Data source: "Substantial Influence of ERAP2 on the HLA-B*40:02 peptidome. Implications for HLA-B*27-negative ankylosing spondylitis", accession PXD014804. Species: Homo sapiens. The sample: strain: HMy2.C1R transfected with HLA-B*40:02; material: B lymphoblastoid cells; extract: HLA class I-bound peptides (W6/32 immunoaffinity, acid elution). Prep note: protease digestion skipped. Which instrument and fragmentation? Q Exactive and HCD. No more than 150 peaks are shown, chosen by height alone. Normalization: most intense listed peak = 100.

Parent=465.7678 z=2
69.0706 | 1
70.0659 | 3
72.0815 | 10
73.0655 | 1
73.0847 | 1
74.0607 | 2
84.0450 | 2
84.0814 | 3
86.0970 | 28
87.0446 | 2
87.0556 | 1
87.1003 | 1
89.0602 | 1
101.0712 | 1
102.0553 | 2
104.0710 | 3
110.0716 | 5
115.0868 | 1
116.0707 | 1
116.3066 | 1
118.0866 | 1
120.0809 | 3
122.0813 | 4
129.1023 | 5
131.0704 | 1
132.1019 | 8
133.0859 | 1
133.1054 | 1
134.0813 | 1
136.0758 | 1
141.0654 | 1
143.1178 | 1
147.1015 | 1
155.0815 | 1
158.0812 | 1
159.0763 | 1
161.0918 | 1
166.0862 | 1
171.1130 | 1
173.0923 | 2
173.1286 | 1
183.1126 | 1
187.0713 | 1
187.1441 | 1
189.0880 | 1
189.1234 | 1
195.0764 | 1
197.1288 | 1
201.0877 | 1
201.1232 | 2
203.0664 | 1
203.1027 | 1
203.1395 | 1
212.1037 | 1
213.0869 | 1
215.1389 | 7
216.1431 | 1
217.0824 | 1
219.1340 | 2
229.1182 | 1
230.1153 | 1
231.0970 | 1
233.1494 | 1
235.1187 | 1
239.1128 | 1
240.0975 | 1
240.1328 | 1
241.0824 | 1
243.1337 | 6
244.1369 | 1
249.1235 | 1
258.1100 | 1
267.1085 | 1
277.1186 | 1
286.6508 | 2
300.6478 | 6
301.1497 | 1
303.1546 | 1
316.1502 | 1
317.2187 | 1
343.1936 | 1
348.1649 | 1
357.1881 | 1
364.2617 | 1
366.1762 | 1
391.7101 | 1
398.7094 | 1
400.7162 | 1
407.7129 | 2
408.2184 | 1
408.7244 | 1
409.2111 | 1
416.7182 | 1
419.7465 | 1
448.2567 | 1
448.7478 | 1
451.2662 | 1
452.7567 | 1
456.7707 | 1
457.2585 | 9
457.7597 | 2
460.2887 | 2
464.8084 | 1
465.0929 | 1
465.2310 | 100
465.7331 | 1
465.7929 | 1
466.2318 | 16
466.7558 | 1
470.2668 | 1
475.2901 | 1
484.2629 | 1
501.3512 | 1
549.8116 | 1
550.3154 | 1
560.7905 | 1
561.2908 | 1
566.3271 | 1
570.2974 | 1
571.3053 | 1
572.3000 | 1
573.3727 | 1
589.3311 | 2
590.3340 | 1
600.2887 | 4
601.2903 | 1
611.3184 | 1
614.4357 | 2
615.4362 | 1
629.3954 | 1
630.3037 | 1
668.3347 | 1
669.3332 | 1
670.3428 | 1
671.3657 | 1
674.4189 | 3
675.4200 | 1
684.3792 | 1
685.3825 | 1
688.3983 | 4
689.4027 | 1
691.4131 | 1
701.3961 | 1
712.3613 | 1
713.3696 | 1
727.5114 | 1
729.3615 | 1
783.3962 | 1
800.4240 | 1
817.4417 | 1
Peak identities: 72.08 imm(V), 73.08 imm(V) isotope, 74.06 imm(T), 84.05 imm(E-18), 84.08 imm(K-17), 86.10 imm(L/I), 87.06 imm(N), 87.10 imm(L/I) isotope, 102.06 imm(E), 132.10 y1, 133.11 y1 isotope, 141.07 GT-18 internal, 159.08 GT internal, 171.11 y2-18, 189.12 y2, 201.12 y4-17^2, 215.14 a2, 216.14 a2 isotope, 229.12 EV internal, 243.13 b2, 244.14 b2 isotope, 317.22 y3, 391.71 b8-17^2, 475.29 y5, 572.30 y6-17, 589.33 y6, 590.33 y6 isotope, 671.37 y7-17, 688.40 y7, 689.40 y7 isotope, 817.44 y8
Peptide matches:
* LEVNGTKGL, probability 99%
Modified residues: none; Cleavages seen: 7 of 8; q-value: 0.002; Protein: Phosphatidylinositol-3,5-bisphosphate 3-phosphatase MTMR6 (MTMR6, Q9Y217); Protein positions: 285-293; Species: Homo sapiens